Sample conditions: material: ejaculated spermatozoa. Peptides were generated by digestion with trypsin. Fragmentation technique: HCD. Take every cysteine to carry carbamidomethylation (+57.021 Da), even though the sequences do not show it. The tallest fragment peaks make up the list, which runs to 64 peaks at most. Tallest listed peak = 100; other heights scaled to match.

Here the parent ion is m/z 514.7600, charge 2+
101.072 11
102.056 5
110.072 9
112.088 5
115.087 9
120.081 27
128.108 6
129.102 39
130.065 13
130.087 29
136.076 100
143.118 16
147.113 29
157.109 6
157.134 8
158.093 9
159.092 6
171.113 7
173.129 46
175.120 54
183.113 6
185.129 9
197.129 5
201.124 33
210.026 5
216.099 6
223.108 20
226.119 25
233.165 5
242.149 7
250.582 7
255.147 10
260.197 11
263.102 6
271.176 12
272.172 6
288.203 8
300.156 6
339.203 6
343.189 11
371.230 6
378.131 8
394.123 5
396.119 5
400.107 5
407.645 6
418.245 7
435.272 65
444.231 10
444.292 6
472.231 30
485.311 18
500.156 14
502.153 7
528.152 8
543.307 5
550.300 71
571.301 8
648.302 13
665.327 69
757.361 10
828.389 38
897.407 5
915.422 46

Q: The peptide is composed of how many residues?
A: Residues: 8.

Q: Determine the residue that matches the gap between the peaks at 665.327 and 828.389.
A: A residue mass of 163.063, that of tyrosine (Y), matches the observed gap of 163.062.

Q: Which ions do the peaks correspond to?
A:
136.076  imm Y
550.300  y4
665.327  y5
435.272  y3
175.120  y1
173.129  a2
915.422  y7
828.389  y6
201.124  b2
120.081  imm F
648.302  y5-NH3
271.176  y2-NH3
158.093  y1-NH3
288.203  y2
378.131  int. N[+0.9840]DF
418.245  y3-NH3
183.113  b2-H2O
263.102  int. DF
157.109  y1-H2O
112.088  imm R-NH3
897.407  y7-H2O
394.123  int. YN[+0.9840]D

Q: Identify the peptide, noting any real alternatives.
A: ISYN[+0.9840]DFLR
How sure: 90%

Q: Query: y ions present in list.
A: y1, y2, y3, y4, y5, y6 and y7.

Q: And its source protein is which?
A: EF-hand calcium-binding domain-containing protein 6 (EFCAB6, Q5THR3), residues 1490 to 1497.

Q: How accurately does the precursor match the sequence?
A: The calculated value is m/z 514.7560, and the resulting error is +7.8 ppm.